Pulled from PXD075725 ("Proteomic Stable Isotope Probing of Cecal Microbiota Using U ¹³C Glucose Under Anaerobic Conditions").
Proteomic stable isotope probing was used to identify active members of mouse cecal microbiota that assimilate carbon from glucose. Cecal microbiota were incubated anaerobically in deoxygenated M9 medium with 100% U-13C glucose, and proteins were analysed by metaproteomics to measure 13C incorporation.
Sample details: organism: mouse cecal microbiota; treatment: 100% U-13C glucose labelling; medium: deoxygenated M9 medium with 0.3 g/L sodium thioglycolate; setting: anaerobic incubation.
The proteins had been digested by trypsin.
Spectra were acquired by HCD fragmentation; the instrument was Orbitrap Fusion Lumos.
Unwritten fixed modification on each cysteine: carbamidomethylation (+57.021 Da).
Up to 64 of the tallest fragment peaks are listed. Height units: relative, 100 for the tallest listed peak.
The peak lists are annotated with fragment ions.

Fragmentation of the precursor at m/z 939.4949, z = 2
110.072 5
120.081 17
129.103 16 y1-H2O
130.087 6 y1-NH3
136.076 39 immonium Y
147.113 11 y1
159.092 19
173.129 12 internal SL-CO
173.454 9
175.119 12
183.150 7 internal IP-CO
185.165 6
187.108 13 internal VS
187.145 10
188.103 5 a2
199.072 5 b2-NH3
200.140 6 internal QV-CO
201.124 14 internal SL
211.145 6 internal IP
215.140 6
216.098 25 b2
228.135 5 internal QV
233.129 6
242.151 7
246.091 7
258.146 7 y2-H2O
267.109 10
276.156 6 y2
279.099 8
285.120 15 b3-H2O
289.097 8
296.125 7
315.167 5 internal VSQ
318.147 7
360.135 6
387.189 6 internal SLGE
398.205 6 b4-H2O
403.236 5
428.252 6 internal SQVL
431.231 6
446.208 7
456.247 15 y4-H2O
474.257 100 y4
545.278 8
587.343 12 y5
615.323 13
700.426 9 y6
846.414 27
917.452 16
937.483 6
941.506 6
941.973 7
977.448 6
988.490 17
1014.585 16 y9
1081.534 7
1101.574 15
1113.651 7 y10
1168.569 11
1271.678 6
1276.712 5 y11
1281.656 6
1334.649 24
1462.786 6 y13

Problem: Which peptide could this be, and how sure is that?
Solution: NTSLGEYVSQVLIPTEK [near certain]

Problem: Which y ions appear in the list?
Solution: y1, y2, y4, y5, y6, y9, y10, y11 and y13.

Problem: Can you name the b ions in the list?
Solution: b2.

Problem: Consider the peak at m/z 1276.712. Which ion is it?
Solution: The signal at m/z 1276.712 corresponds to y11, namely the last 11 residues (YVSQVLIPTEK), charge 1+.